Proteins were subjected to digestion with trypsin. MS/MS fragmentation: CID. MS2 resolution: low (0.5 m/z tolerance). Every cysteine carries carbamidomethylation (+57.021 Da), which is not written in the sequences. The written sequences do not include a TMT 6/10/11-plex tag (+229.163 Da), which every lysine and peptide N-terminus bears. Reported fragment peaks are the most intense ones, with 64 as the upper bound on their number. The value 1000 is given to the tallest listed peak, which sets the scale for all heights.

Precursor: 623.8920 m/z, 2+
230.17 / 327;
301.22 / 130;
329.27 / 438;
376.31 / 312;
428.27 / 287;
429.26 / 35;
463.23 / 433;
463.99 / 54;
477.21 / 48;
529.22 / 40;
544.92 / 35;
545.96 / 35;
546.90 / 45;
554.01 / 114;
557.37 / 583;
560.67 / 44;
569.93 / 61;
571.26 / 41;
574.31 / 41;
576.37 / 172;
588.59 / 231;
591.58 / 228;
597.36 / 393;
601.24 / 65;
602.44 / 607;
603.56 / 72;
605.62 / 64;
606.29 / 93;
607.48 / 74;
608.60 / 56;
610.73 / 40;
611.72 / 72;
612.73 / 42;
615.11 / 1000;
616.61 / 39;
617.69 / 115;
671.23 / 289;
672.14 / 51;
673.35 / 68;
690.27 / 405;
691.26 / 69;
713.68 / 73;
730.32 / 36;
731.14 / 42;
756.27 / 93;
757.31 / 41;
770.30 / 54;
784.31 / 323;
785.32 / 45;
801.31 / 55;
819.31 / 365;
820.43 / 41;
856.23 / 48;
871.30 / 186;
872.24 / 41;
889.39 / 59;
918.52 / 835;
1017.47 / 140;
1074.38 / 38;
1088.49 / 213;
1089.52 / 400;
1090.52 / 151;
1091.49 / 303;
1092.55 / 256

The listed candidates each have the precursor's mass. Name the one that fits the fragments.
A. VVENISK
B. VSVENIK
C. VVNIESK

Answer: A

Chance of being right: 99%
Peak annotations: 376.31: y1, 463.23: y2, 576.37: y3, 690.27: y4, 819.31: y5, 918.52: y6, 329.27: b1, 428.27: b2, 557.37: b3, 671.23: b4, 784.31: b5, 871.30: b6, 673.35: y4-NH3, 801.31: y5-H2O, 301.22: a1, 529.22: a3, 615.11: p-H2O(2+), 429.26: b2 M+1, 672.14: b4 M+1, 691.26: y4 M+1, 785.32: b5 M+1, 820.43: y5 M+1, 872.24: b6 M+1